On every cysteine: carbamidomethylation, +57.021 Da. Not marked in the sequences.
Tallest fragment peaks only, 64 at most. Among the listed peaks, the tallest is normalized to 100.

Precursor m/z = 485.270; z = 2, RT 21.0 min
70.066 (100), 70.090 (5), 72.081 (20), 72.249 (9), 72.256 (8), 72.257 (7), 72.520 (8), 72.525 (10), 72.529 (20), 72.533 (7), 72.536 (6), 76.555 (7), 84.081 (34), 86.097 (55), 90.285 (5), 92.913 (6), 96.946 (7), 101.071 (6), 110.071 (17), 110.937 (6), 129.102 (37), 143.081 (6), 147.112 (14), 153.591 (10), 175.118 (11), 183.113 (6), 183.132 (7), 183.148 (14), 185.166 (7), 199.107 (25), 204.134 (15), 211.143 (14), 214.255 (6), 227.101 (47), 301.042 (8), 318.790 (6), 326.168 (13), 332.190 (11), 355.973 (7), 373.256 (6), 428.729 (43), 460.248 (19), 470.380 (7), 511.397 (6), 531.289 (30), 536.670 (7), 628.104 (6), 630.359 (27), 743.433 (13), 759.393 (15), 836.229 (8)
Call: LPEVAGAQGK
ID confidence: strong
Cleavages seen: 8 of 9
Precursor neutral mass: 968.525 Da
Stretches of unproven order: G6-A7
Labelled peaks: 70.066 (imm P), 86.097 (imm L/I), 227.101 (internal PE), 428.729 (y9^2+), 129.102 (y1-H2O), 84.081 (imm K-NH3), 531.289 (y6), 630.359 (y7), 199.107 (internal PE-CO), 72.081 (imm V), 460.248 (y5), 204.134 (y2), 759.393 (y8), 211.143 (b2), 147.112 (y1), 183.148 (a2), 326.168 (internal PEV), 332.190 (y3), 101.071 (imm Q)

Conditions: Derived from Nitrospira moscoviensis. Recorded for this sample: run type: fraction series; strain: M-1; genome: NZ_CP011801.1; material: cells; medium: NOB mineral salts medium with nitrite; setting: membrane bioreactor, steady state; extract: soluble protein fraction, high pH reversed-phase fractionated; fraction: high pH fraction 8. Protease: trypsin. MS instrument: Q Exactive.